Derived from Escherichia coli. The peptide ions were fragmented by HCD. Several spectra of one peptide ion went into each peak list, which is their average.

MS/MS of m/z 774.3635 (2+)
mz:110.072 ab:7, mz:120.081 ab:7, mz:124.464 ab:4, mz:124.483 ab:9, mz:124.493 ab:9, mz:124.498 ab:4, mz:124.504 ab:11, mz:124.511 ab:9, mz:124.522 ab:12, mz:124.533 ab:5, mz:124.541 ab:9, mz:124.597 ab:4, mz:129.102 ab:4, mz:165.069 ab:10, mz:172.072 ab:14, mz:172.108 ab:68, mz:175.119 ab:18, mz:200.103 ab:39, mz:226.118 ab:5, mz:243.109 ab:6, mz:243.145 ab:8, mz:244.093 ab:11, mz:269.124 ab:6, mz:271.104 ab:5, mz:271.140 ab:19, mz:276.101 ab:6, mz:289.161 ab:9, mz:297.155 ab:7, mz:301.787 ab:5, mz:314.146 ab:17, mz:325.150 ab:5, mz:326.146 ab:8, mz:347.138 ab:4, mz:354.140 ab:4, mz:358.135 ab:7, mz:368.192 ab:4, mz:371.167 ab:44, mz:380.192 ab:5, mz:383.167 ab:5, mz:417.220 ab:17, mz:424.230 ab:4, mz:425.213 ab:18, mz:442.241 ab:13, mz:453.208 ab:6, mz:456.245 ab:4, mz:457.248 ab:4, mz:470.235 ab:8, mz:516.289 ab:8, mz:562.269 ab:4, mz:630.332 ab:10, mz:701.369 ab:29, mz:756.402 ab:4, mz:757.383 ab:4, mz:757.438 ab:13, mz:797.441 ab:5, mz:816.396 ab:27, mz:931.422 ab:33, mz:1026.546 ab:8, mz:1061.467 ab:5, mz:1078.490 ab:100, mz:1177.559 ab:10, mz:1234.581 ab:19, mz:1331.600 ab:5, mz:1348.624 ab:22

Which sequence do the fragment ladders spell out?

A neutral mass of 1546.712 Da follows from the precursor at m/z 774.3635 with charge 2+.

y series, read from the C-terminus, beginning at water plus a proton (19.018):
y1 175.119: +156.101 = R
y2 289.161: +114.042 = N
y3 417.220: +128.059 = Q
y4 516.289: +99.069 = V
y5 630.332: +114.043 = N
y6 701.369: +71.037 = A
y7 816.396: +115.027 = D
y8 931.422: +115.026 = D
y9 1078.490: +147.068 = F
y10 1177.559: +99.069 = V
y11 1234.581: +57.022 = G
y12 1348.624: +114.043 = N
Spacing between the final y ion and MH+: 199.10 = a gap (could be A + Q, in either order)

Start at 1.007 (a proton) and follow the b series from the N-terminus:
b2 200.103: +199.096 = a gap (could be A + Q, in either order)
b3 314.146: +114.043 = N
b4 371.167: +57.021 = G
b5 470.235: +99.068 = V

Sequence with mass gaps: {199.096}NGVFDDANVQNR.

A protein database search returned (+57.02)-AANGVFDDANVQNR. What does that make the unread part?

199.096 Da is (+57.02)-AA, whose residues add up to 199.096.
Peptide mass: 1546.712 Da (calculated).

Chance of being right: 0.99
Identified fragments:
120.081	F immonium
172.072	internal NG
172.108	a2
175.119	y1
200.103	b2
243.109	internal QN
271.140	internal NGV
289.161	y2
314.146	b3
354.140	b4-17
371.167	b4
417.220	y3
442.241	a5
453.208	b5-17
470.235	b5
516.289	y4
630.332	y5
701.369	y6
816.396	y7
931.422	y8
1061.467	y9-17
1078.490	y9
1177.559	y10
1234.581	y11
1331.600	y12-17
1348.624	y12